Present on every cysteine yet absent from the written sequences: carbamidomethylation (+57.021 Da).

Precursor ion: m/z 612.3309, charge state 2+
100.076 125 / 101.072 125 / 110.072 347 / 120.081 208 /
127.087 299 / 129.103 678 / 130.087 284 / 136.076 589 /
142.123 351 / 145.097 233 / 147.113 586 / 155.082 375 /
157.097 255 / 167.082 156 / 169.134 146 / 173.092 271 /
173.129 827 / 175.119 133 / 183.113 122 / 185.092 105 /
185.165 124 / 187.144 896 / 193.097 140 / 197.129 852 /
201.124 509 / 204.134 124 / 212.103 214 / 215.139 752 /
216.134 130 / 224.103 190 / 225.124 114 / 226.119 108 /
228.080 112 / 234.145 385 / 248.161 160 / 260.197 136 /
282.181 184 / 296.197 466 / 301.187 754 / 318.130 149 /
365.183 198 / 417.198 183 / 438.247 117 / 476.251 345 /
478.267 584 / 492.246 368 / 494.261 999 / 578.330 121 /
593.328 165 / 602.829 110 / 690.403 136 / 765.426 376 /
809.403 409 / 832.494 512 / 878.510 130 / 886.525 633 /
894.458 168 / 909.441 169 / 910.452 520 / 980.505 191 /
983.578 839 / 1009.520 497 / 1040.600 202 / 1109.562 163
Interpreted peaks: {"immonium F": 120.081, "y1-H2O": 129.103, "y1-NH3": 130.087, "y1": 147.113, "a2": 187.144, "b2-H2O": 197.129, "b2": 215.139, "y2-H2O": 216.134, "y2": 234.145, "b3-H2O": 296.197, "TSE internal": 318.130, "VTSE internal": 417.198, "y4-H2O": 476.251, "y4": 494.261, "y5": 593.328, "y7": 809.403, "y8": 910.452, "y9": 1009.520}
Candidate sequences:
* ITVTSEVP(ox)FSK | favoured
Neutral mass: 1222.647 Da

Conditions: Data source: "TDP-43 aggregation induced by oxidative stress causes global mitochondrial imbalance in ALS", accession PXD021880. Derived from Mus musculus. The peptides result from digestion with trypsin. Measured on Q Exactive HF. Note that fragments of known charge are reported as if singly charged.